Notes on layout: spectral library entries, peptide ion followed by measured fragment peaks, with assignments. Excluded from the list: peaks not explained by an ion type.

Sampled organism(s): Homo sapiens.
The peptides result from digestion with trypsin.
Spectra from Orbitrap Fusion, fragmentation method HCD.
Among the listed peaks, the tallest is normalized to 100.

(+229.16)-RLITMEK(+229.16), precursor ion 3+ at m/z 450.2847
193.639 31 b1^2
230.170 100 tag ion
250.180 16 b2^2
376.275 90 y1
386.268 9 b1
422.765 8 b5^2
444.282 11 p-H2O^3
444.609 7 p-NH3^3
482.328 72 b2-NH3
487.301 27 y2-H2O
505.317 80 y2
595.413 41 b3-NH3
636.358 52 y3
696.460 30 b4-NH3
737.403 32 y4
963.571 8 y6
Chance of being right: 0.99